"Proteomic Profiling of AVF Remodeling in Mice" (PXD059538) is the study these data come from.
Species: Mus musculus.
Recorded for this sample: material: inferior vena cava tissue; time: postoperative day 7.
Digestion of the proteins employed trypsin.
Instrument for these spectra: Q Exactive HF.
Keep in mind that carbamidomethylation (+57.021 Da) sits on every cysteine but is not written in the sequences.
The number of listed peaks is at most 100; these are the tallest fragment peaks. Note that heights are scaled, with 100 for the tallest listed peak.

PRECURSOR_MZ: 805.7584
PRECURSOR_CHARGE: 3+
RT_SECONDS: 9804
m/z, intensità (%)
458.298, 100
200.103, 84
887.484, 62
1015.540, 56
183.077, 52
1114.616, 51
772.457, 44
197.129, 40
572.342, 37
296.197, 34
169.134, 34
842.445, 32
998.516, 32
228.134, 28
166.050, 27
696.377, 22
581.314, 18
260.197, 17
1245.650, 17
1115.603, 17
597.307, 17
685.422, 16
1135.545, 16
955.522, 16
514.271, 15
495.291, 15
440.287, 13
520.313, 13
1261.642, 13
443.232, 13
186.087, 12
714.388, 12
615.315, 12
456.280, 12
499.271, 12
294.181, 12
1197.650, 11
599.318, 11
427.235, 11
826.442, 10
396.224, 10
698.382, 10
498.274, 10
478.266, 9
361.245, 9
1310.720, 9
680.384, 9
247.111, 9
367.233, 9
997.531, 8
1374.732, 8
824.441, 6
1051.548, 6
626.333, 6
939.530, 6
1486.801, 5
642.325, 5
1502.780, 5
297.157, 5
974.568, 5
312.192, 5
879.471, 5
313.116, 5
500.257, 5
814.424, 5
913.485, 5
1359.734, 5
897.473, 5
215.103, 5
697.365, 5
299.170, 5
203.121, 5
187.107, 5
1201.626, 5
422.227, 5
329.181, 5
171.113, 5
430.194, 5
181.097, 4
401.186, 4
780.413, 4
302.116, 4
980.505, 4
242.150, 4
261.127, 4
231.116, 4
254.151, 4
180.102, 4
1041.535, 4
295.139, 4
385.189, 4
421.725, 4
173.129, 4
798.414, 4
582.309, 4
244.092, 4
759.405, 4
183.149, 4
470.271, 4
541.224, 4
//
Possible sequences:
* AQPVVM[Oxidation]ATVQLM[Oxidation]VQDSLNPTLK - 99%
PTMs: oxidation on M6 and oxidation on M12; Theoretical neutral mass: 2414.2549 Da; Matched intensity: 66%; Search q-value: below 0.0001; Stretches of unproven order: A1-Q2, A7-T8, L21-K22
Interpreted peaks:
m/z 169.13: int. PV-28
m/z 183.08: b2-17
m/z 197.13: int. PV
m/z 200.10: b2
m/z 228.13: int. VQ
m/z 242.15: int. QL
m/z 244.09: int. QD
m/z 247.11: int. VM[Oxidation]
m/z 260.20: y2
m/z 261.13: int. LM[Oxidation]
m/z 294.18: int. PTL-18
m/z 296.20: int. PVV
m/z 297.16: b3
m/z 312.19: int. PTL
m/z 329.18: int. TVQ
m/z 361.25: y3
m/z 396.22: b4
m/z 430.19: int. VQDS
m/z 440.29: y4-18
m/z 443.23: int. PVVM[Oxidation]
m/z 458.30: y4
m/z 478.27: b5-17
m/z 495.29: b5
m/z 499.27: y9-18(2+)
m/z 514.27: int. PVVM[Oxidation]A
m/z 572.34: y5
m/z 615.32: int. PVVM[Oxidation]AT
m/z 642.33: b6
m/z 685.42: y6
m/z 772.46: y7
m/z 814.42: b8
m/z 887.48: y8
m/z 913.49: b9
m/z 997.53: y9-18
m/z 998.52: y9-17
m/z 1015.54: y9
m/z 1041.54: b10
m/z 1051.55: y19-17(2+)
m/z 1114.62: y10
m/z 1197.65: y11-64
m/z 1261.64: y11
m/z 1374.73: y12
m/z 1502.78: y13